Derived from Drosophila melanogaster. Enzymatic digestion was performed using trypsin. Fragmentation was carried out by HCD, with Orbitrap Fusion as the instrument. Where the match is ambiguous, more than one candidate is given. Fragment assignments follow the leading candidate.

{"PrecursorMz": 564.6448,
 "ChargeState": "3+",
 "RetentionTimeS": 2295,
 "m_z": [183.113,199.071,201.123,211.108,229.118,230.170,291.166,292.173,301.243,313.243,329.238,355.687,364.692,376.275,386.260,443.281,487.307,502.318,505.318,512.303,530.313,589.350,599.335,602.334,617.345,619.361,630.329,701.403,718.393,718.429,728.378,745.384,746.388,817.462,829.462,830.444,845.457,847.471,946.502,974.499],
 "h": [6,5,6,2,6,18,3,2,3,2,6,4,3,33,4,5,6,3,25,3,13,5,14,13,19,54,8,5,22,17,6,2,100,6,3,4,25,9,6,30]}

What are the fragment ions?
376.275  y1 +K[TMT6plex]
505.318  y2 +E
619.361  y3 +N
718.429  y4 +V
847.471  y5 +E
329.238  b1 +[TMT6plex]-V
386.260  b2 +G
443.281  b3 +G
530.313  b4 +S
617.345  b5 +S
746.388  b6 +E
845.457  b7 +V
974.499  b8 +E
487.307  y2-H2O
602.334  y3-NH3
701.403  y4-NH3
829.462  y5-H2O
830.444  y5-NH3
512.303  b4-H2O
599.335  b5-H2O
728.378  b6-H2O
301.243  a1
502.318  a4
589.350  a5
718.393  a6
817.462  a7
946.502  a8
201.123  internal EV-CO
211.108  internal EV-H2O
229.118  internal EV
230.170  whole tag

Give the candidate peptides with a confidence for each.
[TMT6plex]-VGGSSEVEVNEK[TMT6plex], probability 99%

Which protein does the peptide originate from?
Heat shock protein 60A (Hsp60A, O02649), residues 402 to 413.

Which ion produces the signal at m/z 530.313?
m/z 530.313 is b4: the first 4 residues (VGGS), charge 1+.

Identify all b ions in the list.
b1, b2, b3, b4, b5, b6, b7 and b8.

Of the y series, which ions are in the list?
y1, y2, y3, y4 and y5.